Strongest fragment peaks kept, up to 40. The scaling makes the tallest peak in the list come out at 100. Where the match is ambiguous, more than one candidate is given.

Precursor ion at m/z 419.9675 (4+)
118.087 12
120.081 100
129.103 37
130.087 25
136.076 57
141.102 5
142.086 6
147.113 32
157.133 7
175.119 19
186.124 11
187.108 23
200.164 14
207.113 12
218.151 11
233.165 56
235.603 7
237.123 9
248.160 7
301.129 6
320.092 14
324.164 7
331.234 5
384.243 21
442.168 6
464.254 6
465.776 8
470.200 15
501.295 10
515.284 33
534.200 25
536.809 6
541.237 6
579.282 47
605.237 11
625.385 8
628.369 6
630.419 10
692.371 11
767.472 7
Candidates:
- M(+15.99)RDDAAAYHK(+58.01)LLAK (leaning)
Fragment matches: imm(Y) 136.076, y1-18 129.103, y1 147.113, b4 534.200, y1-17 130.087, y6(2+) 384.243, b4-64 470.200, y2 218.151, b5 605.237, y8(2+) 501.295, y5 630.419, y7(2+) 465.776, y6 767.472, b5-64 541.237, y9(2+) 536.809, y3 331.234

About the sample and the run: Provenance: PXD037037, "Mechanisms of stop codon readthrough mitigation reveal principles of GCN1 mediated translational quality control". Species listed for the study: Caenorhabditis elegans and Homo sapiens. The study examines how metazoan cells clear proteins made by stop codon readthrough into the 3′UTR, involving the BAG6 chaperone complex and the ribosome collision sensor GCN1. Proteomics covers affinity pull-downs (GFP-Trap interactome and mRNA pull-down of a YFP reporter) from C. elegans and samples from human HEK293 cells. Protease for the digest: trypsin. Instrument: Q Exactive HF, HCD.